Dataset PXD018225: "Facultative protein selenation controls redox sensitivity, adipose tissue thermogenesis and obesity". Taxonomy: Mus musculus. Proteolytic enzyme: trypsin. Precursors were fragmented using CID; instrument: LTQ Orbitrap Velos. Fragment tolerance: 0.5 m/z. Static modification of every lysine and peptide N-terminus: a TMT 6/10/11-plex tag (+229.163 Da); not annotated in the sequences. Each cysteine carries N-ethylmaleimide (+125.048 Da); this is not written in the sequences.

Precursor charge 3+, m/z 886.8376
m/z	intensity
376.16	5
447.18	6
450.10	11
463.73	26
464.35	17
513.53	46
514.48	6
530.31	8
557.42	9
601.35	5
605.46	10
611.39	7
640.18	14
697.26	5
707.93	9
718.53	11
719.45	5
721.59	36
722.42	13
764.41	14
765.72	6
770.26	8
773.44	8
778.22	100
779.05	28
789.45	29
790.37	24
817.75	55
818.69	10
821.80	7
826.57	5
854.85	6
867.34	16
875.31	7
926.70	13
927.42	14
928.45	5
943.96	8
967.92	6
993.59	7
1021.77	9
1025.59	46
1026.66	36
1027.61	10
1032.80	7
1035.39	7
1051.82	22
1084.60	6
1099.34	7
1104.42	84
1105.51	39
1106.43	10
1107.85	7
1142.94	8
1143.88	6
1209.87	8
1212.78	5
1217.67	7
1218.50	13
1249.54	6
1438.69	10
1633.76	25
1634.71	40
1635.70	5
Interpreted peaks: 463.73 = b_6^2 | 513.53 = b_7^2 | 557.42 = y_5 | 605.46 = b_3 | 611.39 = b_9^2 | 640.18 = b_10^2 | 718.53 = b_4 | 721.59 = b_11^2 | 773.44 = y_7 | 778.22 = b_12^2 | 789.45 = b_5 | 817.75 = y_15^2 | 867.34 = y_16^2 | 926.70 = b_6 or y_17-H2O^2 | 943.96 = b_15^2 | 1025.59 = b_7 | 1026.66 = b_7 13C | 1051.82 = b_17^2 | 1104.42 = y_10 | 1105.51 = y_10 13C | 1217.67 = y_11 | 1633.76 = y_15
Sequence: VYIIAHVPVGYLPYATDTPAIR
Certainty: secure, 99%
Formula: C124[13C]4H197N28[15N]O32; Theoretical neutral mass: 2657.4784 Da; Error: +4.7 ppm; Share of listed intensity explained: 62%; Cleavages seen: 11 of 21; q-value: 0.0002; Measured neutral mass: 2657.491 Da; Stretches of unproven order: V1-I3, P8-V9, P13-A15, T16-D17, T18-R22